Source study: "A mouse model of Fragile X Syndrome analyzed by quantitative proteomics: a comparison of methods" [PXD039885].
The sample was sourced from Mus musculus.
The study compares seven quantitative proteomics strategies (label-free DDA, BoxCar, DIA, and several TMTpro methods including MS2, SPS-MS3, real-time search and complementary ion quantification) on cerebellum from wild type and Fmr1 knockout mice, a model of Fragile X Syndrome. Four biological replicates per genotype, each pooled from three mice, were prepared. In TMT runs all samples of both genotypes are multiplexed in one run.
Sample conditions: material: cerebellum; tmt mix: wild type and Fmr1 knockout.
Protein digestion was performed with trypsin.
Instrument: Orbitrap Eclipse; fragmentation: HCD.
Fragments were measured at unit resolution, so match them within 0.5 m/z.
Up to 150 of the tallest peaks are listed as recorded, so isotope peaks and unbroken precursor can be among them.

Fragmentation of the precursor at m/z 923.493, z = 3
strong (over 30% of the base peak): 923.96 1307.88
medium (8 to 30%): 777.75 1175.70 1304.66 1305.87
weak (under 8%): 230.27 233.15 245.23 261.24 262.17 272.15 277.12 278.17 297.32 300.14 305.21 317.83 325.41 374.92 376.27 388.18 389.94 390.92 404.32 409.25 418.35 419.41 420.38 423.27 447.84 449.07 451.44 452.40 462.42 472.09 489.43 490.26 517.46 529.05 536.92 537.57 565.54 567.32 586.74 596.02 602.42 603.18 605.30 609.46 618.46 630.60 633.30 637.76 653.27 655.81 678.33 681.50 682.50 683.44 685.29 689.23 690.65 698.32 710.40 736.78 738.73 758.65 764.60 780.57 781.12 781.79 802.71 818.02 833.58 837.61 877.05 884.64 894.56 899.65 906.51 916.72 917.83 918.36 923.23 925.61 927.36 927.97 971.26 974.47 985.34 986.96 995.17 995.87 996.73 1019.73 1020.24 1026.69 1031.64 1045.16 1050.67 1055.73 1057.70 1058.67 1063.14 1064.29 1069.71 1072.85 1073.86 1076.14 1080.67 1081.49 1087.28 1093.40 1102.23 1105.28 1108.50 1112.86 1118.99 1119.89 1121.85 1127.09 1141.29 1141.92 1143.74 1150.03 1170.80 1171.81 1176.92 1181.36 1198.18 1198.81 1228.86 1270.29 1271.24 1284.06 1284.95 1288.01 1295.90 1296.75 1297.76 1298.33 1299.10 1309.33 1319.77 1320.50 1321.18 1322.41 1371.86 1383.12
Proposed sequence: [TMTpro]-DFNVGGYIQAVLDRNLAENISR
Match confidence: 0.99
Alternatives: none
Modified residues: a TMTpro tag on the N-terminus; Monoisotopic mass: 2767.4578 Da; Explained intensity: 9%; Measured neutral mass: 2767.457 Da; Order not shown by the fragments: D1-N3, Q9-D13, N15-A17, N19-R22
Explained peaks:
y4: 489.43
y5: 618.46
y8: 916.72
y9^2: 536.92
b3: 681.50
b4: 780.57
b4^2: 390.92
b5: 837.61
b6: 894.56
b7: 1057.70
b8: 1170.80
p-18^3: 917.83
b7 13C: 1058.67
b8 13C: 1171.81